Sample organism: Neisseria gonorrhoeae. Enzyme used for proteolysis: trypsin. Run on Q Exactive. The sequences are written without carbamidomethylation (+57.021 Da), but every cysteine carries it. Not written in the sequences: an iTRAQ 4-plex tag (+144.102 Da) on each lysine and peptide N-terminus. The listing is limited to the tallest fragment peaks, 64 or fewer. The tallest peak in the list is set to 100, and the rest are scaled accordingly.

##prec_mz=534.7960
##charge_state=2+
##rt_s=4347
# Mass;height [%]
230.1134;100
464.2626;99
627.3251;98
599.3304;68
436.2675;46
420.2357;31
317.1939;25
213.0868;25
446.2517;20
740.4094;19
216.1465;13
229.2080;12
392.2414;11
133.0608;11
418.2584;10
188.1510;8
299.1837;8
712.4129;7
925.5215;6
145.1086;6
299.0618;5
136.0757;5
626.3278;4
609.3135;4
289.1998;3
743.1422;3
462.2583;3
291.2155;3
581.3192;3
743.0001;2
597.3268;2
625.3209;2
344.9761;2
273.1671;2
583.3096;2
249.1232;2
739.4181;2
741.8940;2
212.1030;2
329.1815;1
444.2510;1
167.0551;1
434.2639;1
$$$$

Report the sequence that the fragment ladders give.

Neutral mass 1067.577 Da (precursor m/z 534.7960, 2+).

Start at 19.018 (water plus a proton) and follow the y series from the C-terminus:
y1 133.0608: +114.0430 = N
y2 230.1134: +97.0526 = P
y3 329.1815: +99.0681 = V
From the final y ion to the full peptide (MH+): 739.40 = a stretch that the mass alone does not identify

The b series is read from the N-terminus and starts from a proton (1.007):
b1 216.1465: +215.1392 = A with the terminal +144.10
b2 317.1939: +101.0474 = T
b3 464.2626: +147.0687 = F
b4 627.3251: +163.0625 = Y
b5 740.4094: +113.0843 = L/I
Remainder from the last b ion to MH+ minus water: 310.16 = a stretch that the mass alone does not identify

Result: ATFYIVPN, 1067.577 Da (calculated). The masses do not tell L from I, so that choice is not read from the ladders.

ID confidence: almost certain, 99%
Peaks accounted for: 230.1134 -> y2, 464.2626 -> b3, 627.3251 -> b4, 599.3304 -> a4, 436.2675 -> a3, 317.1939 -> b2, 213.0868 -> y2-NH3, 446.2517 -> b3-H2O, 740.4094 -> b5, 216.1465 -> b1, 133.0608 -> y1, 188.1510 -> a1, 299.1837 -> b2-H2O, 712.4129 -> a5, 145.1086 -> whole tag, 136.0757 -> Imm-Y, 609.3135 -> b4-H2O, 289.1998 -> a2, 249.1232 -> internal-TF, 212.1030 -> y2-H2O, 329.1815 -> y3